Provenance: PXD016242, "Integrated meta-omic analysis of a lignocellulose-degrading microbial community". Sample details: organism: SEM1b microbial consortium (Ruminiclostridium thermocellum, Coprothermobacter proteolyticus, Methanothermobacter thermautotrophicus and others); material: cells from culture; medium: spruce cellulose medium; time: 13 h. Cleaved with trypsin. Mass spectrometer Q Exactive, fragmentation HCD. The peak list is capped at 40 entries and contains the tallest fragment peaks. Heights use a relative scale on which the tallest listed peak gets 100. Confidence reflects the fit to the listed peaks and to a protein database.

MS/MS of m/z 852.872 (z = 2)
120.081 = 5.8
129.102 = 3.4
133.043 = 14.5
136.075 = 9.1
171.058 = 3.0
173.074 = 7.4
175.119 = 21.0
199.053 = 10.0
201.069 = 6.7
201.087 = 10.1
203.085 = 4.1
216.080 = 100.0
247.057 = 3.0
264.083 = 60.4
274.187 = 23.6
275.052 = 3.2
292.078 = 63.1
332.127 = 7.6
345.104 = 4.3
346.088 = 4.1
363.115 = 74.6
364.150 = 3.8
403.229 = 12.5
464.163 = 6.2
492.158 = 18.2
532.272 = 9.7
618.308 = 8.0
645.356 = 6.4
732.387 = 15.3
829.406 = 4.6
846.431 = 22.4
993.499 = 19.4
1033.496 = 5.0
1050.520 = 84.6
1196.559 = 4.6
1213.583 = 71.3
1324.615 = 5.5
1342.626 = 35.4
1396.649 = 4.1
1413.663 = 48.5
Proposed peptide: C(cam)MAEYGFNSLEEVR - 0.99
Modifications: carbamidomethylation on C1; Molecular formula: C72H109N19O25S2; Calculated monoisotopic mass: 1703.7283 Da; Cleavages seen: 12 of 13; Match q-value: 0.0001; Measured neutral mass: 1703.729 Da; Residues the ladder does not order: C1-M2
Peaks accounted for: {"120.081": "F immonium", "133.043": "a1", "136.075": "Y immonium", "175.119": "y1", "201.087": "internal-AE", "203.085": "internal-MA", "264.083": "a2", "274.187": "y2", "292.078": "b2", "332.127": "internal-MAE", "345.104": "b3-H2O", "363.115": "b3", "364.150": "internal-AEY", "403.229": "y3", "464.163": "a4", "492.158": "b4", "532.272": "y4", "645.356": "y5", "732.387": "y6", "829.406": "y7-NH3", "846.431": "y7", "993.499": "y8", "1033.496": "y9-NH3", "1050.520": "y9", "1196.559": "y10-NH3", "1213.583": "y10", "1324.615": "y11-H2O", "1342.626": "y11", "1413.663": "y12"}